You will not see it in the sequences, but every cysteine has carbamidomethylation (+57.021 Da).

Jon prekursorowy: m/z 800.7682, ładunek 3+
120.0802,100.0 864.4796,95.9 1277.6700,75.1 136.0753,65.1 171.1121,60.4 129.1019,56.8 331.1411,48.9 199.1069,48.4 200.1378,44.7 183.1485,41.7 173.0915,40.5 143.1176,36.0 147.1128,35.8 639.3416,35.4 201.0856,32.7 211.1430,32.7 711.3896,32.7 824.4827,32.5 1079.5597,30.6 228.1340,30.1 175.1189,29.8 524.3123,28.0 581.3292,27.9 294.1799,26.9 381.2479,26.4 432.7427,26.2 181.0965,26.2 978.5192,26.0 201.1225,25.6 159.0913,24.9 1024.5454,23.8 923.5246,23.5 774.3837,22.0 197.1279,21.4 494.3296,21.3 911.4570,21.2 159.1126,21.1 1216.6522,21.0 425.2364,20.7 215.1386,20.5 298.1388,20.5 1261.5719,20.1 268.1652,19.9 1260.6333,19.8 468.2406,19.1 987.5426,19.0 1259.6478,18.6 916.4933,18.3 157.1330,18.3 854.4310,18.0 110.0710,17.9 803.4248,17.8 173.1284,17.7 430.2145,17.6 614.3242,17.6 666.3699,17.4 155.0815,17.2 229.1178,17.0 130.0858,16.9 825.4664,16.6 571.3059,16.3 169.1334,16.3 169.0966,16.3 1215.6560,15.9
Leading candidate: AEPIGIICGIVPTTNPTSTAIFK
Certainty: 0.99
Mods: only the fixed ones
Formula: C108H178N26O33S
Matched intensity: 49%
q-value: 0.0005
Specificity: one end was not made by the enzyme
Order not fixed by the main ion series: A1-E2, I4-G5, I7-C8, P12-T13, P16-T17, S18-I21
Peak identities: imm. F at 120.0802; y1-H2O at 129.1019; y1-NH3 at 130.0858; y1 at 147.1128; a2 at 173.0915; b2 at 201.0856; internal-PIG at 268.1652; y2 at 294.1799; b3 at 298.1388; internal-ICG at 331.1411; internal-PIGI at 381.2479; y8^2 at 432.7427; b5 at 468.2406; internal-PIGII at 494.3296; internal-PTSTAI at 571.3059; b6 at 581.3292; y12^2 at 639.3416; y6 at 666.3699; b8 at 854.4310; y8 at 864.4796; b9 at 911.4570; y9 at 978.5192; b10 at 1024.5454; y10 at 1079.5597; y12-H2O at 1259.6478; y12-NH3 at 1260.6333; y12 at 1277.6700

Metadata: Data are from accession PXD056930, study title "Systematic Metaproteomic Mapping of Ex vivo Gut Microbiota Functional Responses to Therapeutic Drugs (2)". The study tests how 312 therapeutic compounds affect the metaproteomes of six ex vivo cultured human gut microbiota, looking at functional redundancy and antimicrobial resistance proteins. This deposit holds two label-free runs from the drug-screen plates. Sample conditions: organism: human gut metagenome; material: feces (ex vivo cultured gut microbiota). Cleavage enzyme: trypsin. Fragment spectra were generated by HCD and measured on Orbitrap Exploris 480.